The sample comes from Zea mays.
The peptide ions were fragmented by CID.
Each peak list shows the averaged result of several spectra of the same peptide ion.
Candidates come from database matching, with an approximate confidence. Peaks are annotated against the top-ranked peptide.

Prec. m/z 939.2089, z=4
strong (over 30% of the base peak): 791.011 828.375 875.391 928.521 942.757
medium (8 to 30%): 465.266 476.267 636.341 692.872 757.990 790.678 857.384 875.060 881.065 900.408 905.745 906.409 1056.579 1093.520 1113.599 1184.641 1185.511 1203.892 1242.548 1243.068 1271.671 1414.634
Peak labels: y8 928.52 | b20+++ iso1 791.01 | b25+++ 942.76 | b21+++ 828.38 | y10 1113.60 | b20+++ 790.68 | y12 1271.67 | b22+++ 857.38 | y11 1184.64 | y12++ 636.34 | b20++ 1185.51 | y4 476.27 | y9 1056.58 | b23+++ 881.07 | y13++ 692.87 | b29+++ 1093.52
Putative peptide: PSC(cam)FETGEPIDIEHHIMYNVISAGQPELISLEK
Match probability: 0.90
Modified residues: carbamidomethylation on C3; Calculated mass: 3752.8066 Da; Residues whose order the peaks leave open: P1-V20, P26-I29, S30-K33